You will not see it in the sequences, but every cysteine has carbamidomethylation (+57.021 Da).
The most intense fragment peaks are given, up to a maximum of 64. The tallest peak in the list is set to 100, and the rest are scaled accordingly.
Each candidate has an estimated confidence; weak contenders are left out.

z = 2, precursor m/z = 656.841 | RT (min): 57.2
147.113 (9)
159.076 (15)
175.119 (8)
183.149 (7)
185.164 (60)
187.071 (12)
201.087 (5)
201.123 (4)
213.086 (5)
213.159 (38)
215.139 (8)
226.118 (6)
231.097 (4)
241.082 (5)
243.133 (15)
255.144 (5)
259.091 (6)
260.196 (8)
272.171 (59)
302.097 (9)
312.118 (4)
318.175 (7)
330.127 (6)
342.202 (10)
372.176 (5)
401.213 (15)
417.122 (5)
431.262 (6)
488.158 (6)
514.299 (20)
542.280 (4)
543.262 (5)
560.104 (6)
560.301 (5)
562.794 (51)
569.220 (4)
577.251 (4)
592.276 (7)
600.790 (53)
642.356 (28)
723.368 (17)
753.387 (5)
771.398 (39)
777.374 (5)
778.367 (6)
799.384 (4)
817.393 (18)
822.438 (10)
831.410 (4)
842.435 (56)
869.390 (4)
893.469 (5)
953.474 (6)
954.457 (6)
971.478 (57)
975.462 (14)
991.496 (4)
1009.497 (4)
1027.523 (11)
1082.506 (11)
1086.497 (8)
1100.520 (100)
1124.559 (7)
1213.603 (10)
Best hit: VLEEAEQLEPR, probability 99%
Mods: none
Molecular formula: C56H93N15O21
Calculated mass: 1311.6670 Da
Protein's organism: Homo sapiens
Peak identities: y1 at 175.119, a2 at 185.164, internal EA at 201.087, b2 at 213.159, internal LE-28 at 215.139, internal EE-28 at 231.097, internal EE-18 at 241.082, internal LE at 243.133, y2-17 at 255.144, internal EE at 259.091, y2 at 272.171, internal EEA-18 at 312.118, internal EEA at 330.127, b3 at 342.202, internal LEE at 372.176, y3 at 401.213, y4 at 514.299, b5 at 542.280, y5 at 642.356, y6-18 at 753.387, y6 at 771.398, b7 at 799.384, y7 at 842.435, y8-18 at 953.474, y8-17 at 954.457, y8 at 971.478, y9-18 at 1082.506, y9 at 1100.520, y10 at 1213.603

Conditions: The analysed material came from Homo sapiens. The sample: strain: NB4; material: cells; medium: RPMI-1640; method: label-free nanoLC-MS/MS, Q Exactive, Top10 HCD. The experiment used HCD for fragmentation.